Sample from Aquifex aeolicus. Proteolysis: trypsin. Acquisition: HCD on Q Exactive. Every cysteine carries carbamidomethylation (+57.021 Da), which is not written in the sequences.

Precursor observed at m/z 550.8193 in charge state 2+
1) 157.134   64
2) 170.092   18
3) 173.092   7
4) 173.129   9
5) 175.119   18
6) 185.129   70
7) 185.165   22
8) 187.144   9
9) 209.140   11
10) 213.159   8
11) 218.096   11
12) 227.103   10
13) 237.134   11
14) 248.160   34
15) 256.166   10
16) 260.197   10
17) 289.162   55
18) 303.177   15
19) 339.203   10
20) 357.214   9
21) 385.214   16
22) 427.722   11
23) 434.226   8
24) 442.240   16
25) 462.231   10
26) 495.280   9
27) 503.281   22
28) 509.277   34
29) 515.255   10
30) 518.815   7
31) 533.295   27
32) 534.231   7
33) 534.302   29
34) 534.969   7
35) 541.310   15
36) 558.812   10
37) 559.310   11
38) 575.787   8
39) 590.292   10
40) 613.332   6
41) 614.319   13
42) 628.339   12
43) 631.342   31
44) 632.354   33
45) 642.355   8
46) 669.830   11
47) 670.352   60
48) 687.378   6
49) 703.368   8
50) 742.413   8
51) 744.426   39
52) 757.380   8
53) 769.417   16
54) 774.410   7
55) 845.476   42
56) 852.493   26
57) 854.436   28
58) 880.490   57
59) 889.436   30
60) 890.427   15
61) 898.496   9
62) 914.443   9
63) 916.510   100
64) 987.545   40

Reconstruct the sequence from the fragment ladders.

The precursor appears at m/z 550.8193 with charge 2+; its neutral mass is 1099.624 Da.

In the y series, reading runs from the C-terminus and begins at water plus a proton (19.018):
y2 260.197: +241.179 = a mass that would fit K + L/I
y4 503.281: +243.084 = a mass that would fit D + Q, or E + N, or G + W
y5 631.342: +128.061 = Q
y6 744.426: +113.084 = L/I
y7 845.476: +101.050 = T
y8 916.510: +71.034 = A
y9 987.545: +71.035 = A
MH+ exceeds the last y ion by 113.09, corresponding to L/I

From a start of one proton (1.007), the b ions read from the N-terminal end:
b2 185.129: +184.122 = a mass that would fit A + L/I
b3 256.166: +71.037 = A
b4 357.214: +101.048 = T

Combined: LAATLQ[243.084][241.179]. These steps give only the mass of each gap. Read L as L or I.

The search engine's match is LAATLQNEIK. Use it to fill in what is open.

Gap 243.084 -> NE (243.086)
Gap 241.179 -> IK (241.179)
The peptide's calculated mass is 1099.624 Da.

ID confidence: very high, 99%
Peak labels:
m/z 157.134: a2
m/z 185.129: b2
m/z 256.166: b3
m/z 260.197: y2
m/z 339.203: b4-H2O
m/z 357.214: b4
m/z 503.281: y4
m/z 613.332: y5-H2O
m/z 614.319: y5-NH3
m/z 631.342: y5
m/z 744.426: y6
m/z 845.476: y7
m/z 898.496: y8-H2O
m/z 916.510: y8
m/z 987.545: y9
Likely also present: RGEVVEPLHVVGETK (3+), giving y2 248.160, y4 434.226, b4 442.240, y5 533.295, b5 541.310, b6 670.352, y7 769.417, b8 880.490